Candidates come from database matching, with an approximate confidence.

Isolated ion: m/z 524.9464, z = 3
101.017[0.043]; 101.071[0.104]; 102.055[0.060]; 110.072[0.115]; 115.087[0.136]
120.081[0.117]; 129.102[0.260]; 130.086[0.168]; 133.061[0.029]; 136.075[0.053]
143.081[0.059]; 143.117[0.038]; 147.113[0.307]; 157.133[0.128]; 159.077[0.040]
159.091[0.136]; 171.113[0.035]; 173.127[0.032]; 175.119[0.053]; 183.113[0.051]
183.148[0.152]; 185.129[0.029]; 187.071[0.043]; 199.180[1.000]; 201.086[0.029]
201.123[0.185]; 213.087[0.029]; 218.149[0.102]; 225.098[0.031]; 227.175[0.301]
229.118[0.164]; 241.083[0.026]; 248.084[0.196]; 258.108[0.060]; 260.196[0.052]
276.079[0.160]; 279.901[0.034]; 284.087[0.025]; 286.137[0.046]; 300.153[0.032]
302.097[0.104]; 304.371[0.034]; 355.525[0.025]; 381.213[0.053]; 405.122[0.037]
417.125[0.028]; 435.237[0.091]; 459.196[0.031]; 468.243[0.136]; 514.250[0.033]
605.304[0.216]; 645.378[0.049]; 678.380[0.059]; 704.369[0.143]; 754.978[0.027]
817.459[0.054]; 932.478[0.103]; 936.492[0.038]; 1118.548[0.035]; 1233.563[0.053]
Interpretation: LLLDGEDLVHSYAK
Est. probability: 99%
Precursor mass error: -1.4 ppm; Share of listed intensity explained: 64%; Bonds covered: 11 of 13; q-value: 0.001; Measured neutral mass: 1571.817 Da
Assignments:
| m/z | ion |
|---|---|
| 147.113 | y1 +K |
| 218.149 | y2 +A |
| 381.213 | y3 +Y |
| 468.243 | y4 +S |
| 605.304 | y5 +H |
| 704.369 | y6 +V |
| 817.459 | y7 +L |
| 932.478 | y8 +D |
| 1118.548 | y10 +GE |
| 1233.563 | y11 +D |
| 227.175 | b2 +LL |
| 129.102 | y1-H2O |
| 130.086 | y1-NH3 |
| 201.123 | y2-NH3 |
| 199.180 | a2 |
| 159.077 | internal GE-CO |
| 187.071 | internal GE |
| 225.098 | internal HS |
| 229.118 | internal LD |
| 284.087 | internal DGE-H2O |
| 286.137 | internal LDG |
| 302.097 | internal DGE |
| 417.125 | internal DGED |
| 459.196 | internal HSYA |
| 102.055 | imm. E |
| 110.072 | imm. H |
| 136.075 | imm. Y |

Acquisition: The sample was sourced from Prorocentrum donghaiense. The sample: material: cells (field phytoplankton); setting: coastal sea, dinoflagellate bloom area; extract: tryptic peptides, high-pH reversed-phase fraction. Digestion: trypsin. The instrument in this experiment was Q Exactive HF; ions were fragmented by HCD.